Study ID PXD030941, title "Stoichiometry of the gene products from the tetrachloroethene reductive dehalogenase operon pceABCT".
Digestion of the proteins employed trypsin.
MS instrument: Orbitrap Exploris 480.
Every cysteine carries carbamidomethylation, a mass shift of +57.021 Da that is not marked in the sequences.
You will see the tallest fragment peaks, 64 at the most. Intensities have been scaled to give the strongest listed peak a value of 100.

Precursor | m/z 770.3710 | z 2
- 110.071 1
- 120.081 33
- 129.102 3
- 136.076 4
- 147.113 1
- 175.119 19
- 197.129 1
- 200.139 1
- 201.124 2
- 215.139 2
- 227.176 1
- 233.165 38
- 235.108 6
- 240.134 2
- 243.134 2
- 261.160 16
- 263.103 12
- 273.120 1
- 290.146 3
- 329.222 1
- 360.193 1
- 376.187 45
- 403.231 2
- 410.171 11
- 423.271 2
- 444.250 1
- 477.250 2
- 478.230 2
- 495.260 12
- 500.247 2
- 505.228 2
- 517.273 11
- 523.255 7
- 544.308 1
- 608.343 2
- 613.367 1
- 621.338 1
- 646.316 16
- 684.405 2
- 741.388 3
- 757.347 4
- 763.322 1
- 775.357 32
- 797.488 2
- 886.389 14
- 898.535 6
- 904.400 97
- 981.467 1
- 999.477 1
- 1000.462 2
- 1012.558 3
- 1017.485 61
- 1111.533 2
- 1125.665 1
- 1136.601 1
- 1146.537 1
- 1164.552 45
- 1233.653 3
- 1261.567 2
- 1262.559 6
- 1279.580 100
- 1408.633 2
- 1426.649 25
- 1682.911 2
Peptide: IFDFIEEENIDR
P(correct): 0.99
PTMs: none
Monoisotopic mass: 1538.7253 Da
Precursor mass error: +1.4 ppm
Bond coverage: 11 of 11
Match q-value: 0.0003
Neutral mass: 1538.727 Da
Order not shown by the fragments: none
What each peak is:
120.08,immonium F
175.12,y1
215.14,internal IE-CO
233.17,a2
235.11,internal FD-CO
243.13,internal IE
261.16,b2
263.10,internal FD
273.12,y2-NH3
290.15,y2
376.19,b3
403.23,y3
410.17,internal FDF
495.26,a4
500.25,y4-NH3
505.23,internal DFIE
517.27,y4
523.26,b4
646.32,y5
757.35,y6-H2O
775.36,y6
886.39,y7-H2O
904.40,y7
999.48,y8-H2O
1000.46,y8-NH3
1017.49,y8
1146.54,y9-H2O
1164.55,y9
1261.57,y10-H2O
1262.56,y10-NH3
1279.58,y10
1408.63,y11-H2O
1426.65,y11
Probable co-eluting peptide: TALENITLAPEIVR (2+, m/z 770.44): y5 613.37, y6 684.41, y7 797.49, y8 898.54, y10 1125.67